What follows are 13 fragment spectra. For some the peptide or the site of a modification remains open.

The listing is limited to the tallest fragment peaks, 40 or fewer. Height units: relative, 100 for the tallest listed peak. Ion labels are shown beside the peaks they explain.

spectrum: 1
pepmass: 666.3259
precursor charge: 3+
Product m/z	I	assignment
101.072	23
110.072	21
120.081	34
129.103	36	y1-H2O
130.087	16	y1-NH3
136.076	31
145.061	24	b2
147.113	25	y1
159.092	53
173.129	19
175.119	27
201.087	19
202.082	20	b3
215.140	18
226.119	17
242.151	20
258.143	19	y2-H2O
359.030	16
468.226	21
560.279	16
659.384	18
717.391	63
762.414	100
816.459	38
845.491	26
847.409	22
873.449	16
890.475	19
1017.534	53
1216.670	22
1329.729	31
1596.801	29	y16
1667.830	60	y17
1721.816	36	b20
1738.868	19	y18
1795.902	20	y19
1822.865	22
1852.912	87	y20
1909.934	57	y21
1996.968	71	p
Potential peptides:
#1 SGGGAAAAAAALPPPPPISEEK with a calcium ion in place of two protons (+37.947 Da) (unlocalised), 0.40

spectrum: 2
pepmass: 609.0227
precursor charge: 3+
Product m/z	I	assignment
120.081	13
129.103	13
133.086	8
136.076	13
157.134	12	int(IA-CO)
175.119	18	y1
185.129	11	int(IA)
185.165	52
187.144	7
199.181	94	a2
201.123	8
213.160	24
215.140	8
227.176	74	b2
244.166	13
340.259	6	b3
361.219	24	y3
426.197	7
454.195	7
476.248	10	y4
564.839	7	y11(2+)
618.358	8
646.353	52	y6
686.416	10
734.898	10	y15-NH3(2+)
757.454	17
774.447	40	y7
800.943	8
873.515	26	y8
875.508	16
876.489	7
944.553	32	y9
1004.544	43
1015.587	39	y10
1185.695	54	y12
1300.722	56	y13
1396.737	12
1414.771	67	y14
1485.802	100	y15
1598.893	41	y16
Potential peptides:
#1 LLIANN(deam)GLAAVKGIDSVR, 0.95
Theoretical neutral mass: 1824.0469 Da
Protein: Acetyl-CoA carboxylase, putative (Tb08.10K10.720, Q57YR7)

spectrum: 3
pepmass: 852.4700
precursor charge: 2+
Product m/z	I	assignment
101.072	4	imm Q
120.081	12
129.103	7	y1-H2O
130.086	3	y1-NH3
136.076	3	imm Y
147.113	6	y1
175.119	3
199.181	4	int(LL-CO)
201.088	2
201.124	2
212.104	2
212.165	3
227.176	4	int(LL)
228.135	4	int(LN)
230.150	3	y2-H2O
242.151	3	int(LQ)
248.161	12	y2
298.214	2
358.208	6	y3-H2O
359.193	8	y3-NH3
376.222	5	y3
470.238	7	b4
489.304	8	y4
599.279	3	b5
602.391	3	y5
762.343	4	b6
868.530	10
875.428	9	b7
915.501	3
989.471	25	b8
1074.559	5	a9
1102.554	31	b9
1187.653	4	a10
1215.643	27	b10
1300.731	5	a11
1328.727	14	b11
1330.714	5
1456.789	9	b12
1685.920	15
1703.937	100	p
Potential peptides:
#1 (fo)-GRIDEYLNLLLQTK, 0.65

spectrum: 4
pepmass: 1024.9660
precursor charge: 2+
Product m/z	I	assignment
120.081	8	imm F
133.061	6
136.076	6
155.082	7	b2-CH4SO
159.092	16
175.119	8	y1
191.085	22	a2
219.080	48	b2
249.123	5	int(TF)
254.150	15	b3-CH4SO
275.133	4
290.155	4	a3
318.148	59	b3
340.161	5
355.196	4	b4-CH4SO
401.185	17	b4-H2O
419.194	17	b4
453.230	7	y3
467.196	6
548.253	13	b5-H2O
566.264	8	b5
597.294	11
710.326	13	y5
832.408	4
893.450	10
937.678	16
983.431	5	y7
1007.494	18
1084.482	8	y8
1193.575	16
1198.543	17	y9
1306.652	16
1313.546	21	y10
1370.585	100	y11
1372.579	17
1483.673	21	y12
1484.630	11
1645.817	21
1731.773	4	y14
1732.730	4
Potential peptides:
#1 M(ox)AVTFIGN(deam)NTC(cam)IQEMFR, 0.95
Theoretical neutral mass: 2047.9166 Da
Protein: Tubulin beta chain (TB927.1.2330, Q4GYY6)

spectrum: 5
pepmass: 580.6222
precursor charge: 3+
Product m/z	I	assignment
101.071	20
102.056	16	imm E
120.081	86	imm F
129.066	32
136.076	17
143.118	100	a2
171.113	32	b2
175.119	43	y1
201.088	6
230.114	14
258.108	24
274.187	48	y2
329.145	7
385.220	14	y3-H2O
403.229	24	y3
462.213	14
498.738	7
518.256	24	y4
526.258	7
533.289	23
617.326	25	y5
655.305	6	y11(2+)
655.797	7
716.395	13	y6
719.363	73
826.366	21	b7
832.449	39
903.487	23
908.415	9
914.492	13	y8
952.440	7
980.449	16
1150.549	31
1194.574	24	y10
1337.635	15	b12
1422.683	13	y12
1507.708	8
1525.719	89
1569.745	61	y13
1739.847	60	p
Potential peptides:
#1 AVFLDLEPTVVDEVR with a calcium ion in place of two protons (+37.947 Da) (unlocalised), 0.90
Protein: Tubulin alpha chain (TB927.1.2340, Q4GYY5)

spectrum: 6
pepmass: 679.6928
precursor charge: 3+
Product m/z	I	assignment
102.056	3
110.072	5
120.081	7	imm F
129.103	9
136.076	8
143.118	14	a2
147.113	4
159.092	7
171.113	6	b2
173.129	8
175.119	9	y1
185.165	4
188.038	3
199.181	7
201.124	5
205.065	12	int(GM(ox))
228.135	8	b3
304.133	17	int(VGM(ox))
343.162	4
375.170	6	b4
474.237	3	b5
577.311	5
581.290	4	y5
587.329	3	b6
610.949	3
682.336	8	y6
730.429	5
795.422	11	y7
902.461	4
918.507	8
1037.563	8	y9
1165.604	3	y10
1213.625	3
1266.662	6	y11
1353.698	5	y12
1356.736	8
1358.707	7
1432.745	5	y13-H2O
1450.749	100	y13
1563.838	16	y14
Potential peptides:
#1 AVGM(ox)VIPSTQGK(cam)LTGMAFR, 0.75

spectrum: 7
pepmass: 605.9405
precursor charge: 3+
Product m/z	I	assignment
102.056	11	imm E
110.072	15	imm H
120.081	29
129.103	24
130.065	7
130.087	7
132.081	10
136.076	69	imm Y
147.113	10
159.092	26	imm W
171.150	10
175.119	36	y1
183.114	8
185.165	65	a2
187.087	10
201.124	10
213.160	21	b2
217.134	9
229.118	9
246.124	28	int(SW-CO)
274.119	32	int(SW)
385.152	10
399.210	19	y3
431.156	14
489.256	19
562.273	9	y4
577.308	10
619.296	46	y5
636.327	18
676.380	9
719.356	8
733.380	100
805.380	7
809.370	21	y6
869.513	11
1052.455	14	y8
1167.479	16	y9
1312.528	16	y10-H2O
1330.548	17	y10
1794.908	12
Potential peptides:
#1 IVSWYDNEW(kyn)GYSHR, 0.90
Theoretical neutral mass: 1814.8012 Da
Protein: Glyceraldehyde-3-phosphate dehydrogenase, glycosomal (P22512)

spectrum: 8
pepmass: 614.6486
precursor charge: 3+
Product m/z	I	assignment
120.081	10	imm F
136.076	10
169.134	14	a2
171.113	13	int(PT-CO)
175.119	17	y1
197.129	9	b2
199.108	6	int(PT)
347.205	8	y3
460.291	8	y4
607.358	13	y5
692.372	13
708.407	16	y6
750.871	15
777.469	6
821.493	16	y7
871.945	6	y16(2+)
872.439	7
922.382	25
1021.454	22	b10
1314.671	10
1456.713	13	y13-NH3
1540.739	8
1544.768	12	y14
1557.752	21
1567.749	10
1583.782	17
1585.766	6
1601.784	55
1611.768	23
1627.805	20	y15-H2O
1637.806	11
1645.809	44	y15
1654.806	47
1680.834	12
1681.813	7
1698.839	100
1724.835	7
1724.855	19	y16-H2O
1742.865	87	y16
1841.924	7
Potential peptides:
#1 VPTADVSVVDLTFIATR + a calcium ion in place of two protons (+37.947 Da) (site open), 0.90

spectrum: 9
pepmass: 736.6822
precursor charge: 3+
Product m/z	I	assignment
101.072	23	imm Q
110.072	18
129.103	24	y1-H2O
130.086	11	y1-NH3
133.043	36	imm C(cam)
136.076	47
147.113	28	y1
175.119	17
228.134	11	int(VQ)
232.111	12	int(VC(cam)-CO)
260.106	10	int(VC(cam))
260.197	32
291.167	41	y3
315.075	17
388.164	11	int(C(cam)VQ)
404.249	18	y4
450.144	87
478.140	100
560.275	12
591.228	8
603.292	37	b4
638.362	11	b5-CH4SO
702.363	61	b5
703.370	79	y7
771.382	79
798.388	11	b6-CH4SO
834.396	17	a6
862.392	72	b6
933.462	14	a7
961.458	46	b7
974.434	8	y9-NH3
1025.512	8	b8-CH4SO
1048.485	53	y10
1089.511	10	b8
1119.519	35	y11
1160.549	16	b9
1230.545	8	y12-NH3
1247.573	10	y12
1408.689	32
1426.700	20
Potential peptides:
#1 (cam)-M(ox)REIVC(cam)VQAGQC(cam)GNQIGSK, 0.50
#2 M(ox)RE(cam)IVC(cam)VQAGQC(cam)GNQIGSK, 0.20

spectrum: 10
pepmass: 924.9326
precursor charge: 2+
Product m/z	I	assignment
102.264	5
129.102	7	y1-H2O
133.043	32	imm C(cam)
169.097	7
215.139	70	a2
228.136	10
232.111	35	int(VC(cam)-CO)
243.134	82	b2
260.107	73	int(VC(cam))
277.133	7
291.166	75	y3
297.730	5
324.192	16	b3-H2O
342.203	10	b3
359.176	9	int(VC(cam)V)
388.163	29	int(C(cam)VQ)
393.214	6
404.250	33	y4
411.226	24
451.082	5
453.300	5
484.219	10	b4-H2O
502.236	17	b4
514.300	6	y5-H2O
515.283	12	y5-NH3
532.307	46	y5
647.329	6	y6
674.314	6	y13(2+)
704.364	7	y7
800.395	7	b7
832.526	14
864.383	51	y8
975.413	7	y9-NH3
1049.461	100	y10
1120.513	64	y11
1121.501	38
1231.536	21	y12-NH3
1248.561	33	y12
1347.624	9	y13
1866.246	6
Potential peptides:
#1 EIVC(cam)VQAGQC(cam)GN(deam)QIGSK, 0.98
Theoretical neutral mass: 1847.8506 Da
Protein: Tubulin beta chain (TB927.1.2330, Q4GYY6)

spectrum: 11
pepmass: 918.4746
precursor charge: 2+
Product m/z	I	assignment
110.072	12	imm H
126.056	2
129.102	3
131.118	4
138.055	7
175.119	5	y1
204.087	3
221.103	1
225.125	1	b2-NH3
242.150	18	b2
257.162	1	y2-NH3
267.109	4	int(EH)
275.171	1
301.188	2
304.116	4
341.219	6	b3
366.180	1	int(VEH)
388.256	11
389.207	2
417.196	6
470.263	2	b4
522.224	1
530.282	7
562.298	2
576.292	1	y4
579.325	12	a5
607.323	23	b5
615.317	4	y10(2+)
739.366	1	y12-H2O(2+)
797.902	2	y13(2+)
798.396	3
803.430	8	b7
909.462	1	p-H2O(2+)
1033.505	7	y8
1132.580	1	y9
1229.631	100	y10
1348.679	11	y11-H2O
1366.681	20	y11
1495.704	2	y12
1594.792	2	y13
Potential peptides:
#1 LQVEHPVTEQVC(pam)QVR, 0.70

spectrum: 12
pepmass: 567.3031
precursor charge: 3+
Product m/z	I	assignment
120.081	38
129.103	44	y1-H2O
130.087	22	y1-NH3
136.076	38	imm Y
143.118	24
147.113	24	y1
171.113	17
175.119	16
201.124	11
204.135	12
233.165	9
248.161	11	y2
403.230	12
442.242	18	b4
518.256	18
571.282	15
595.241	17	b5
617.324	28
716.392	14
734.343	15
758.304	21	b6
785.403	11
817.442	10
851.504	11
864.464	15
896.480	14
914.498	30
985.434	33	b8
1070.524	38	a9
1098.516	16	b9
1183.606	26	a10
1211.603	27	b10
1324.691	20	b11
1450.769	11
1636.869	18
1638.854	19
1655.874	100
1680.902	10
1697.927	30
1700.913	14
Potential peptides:
#1 GRIDEYLNLLLQTK with an aluminium ion in place of three protons (+23.958 Da) (unlocalised), 0.90
Protein: Variant surface glycoprotein MITAT 1.2 (P26332)

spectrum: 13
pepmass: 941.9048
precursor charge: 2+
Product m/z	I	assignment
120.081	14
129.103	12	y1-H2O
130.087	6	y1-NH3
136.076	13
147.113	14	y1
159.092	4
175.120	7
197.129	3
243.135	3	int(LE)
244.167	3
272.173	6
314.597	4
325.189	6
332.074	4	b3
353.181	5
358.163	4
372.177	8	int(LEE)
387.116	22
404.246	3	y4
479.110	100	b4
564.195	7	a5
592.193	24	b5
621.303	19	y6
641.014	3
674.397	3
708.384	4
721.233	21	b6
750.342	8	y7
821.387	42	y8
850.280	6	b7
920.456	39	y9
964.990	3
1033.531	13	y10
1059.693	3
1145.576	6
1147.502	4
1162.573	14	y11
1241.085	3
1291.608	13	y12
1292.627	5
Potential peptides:
#1 C(pyrocam)MGM(ox)LEEIVAEGC(cam)SAVK, 0.70

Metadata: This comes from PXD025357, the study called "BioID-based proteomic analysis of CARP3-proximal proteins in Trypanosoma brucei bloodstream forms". Source species: Trypanosoma brucei. The digesting enzyme was trypsin. Data acquired on Q Exactive. Fragment peaks have been charge-reduced to 1+ wherever their charge could be determined.